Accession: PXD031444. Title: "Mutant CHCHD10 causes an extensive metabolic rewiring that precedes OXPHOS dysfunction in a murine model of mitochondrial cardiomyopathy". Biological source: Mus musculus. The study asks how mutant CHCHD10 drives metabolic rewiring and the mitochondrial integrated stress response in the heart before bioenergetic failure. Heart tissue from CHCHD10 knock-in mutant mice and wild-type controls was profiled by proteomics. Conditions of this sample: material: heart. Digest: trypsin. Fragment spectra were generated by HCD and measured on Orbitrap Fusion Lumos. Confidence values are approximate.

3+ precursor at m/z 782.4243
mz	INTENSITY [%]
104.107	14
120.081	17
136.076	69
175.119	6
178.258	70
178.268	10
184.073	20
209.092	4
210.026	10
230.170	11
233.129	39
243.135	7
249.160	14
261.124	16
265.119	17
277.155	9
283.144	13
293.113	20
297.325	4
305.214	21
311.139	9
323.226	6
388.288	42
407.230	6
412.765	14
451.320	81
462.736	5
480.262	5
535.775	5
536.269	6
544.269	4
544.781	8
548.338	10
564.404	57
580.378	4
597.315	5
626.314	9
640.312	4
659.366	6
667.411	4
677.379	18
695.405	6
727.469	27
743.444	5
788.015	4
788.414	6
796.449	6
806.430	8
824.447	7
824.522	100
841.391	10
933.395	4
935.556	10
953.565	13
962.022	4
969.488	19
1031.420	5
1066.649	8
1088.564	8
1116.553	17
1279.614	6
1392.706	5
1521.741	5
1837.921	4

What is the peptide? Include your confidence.
YEEDK[TMTpro]FYLEPYLK[TMTpro] - 0.99

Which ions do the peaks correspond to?
120.081 → F immonium
136.076 → Y immonium
233.129 → PY-CO internal
243.135 → LE internal
249.160 → YL-CO internal
261.124 → PY internal
265.119 → a2
277.155 → YL internal
283.144 → FY-CO internal
293.113 → b2
305.214 → tag ion
311.139 → FY internal
412.765 → y4²⁺
451.320 → y1
548.338 → DK[TMTpro] internal
564.404 → y2
580.378 → K[TMTpro]F internal
640.312 → b7²⁺
659.366 → EDK[TMTpro]-H2O internal
677.379 → EDK[TMTpro] internal
695.405 → DK[TMTpro]F internal
727.469 → y3
743.444 → K[TMTpro]FY internal
824.447 → EDK[TMTpro]F internal
824.522 → y4
935.556 → y5-H2O
953.565 → y5
969.488 → b5
1066.649 → y6
1088.564 → a6
1116.553 → b6
1279.614 → b7
1392.706 → b8
1521.741 → b9

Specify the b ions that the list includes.
b2, b5, b6, b7, b8 and b9.

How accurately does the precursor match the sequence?
Calculated m/z 782.4235 implies an error of +1.0 ppm.